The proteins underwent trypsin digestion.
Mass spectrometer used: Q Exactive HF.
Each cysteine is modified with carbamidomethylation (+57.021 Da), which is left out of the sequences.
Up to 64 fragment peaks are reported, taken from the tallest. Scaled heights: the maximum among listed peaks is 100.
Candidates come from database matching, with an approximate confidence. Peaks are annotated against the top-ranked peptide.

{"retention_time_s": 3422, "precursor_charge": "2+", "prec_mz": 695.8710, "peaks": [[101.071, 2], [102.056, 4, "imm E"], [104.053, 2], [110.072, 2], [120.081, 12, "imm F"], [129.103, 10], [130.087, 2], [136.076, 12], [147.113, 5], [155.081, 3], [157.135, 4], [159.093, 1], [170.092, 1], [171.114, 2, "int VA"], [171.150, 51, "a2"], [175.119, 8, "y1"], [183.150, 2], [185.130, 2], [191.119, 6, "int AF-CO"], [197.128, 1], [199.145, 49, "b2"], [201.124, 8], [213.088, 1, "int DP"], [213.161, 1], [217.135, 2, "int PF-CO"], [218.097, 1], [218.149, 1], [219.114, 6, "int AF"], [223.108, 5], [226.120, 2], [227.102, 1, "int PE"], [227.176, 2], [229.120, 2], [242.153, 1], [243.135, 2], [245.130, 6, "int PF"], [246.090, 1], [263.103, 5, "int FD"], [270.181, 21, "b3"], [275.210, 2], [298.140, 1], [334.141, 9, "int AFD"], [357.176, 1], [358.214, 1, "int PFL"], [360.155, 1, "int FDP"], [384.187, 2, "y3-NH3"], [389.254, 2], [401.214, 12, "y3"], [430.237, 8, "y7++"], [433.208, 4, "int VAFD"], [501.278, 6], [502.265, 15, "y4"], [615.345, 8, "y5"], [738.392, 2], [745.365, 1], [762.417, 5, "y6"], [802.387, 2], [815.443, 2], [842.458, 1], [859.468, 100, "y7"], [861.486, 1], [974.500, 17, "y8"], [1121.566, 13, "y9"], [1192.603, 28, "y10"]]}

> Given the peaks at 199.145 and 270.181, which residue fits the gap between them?
The difference is 71.036, which corresponds to alanine (A), residue mass 71.037.

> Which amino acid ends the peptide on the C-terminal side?
It is arginine (R).

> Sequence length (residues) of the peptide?
12 residues.

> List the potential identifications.
VVAFDPFLTPER (99%)

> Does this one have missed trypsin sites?
No site was missed.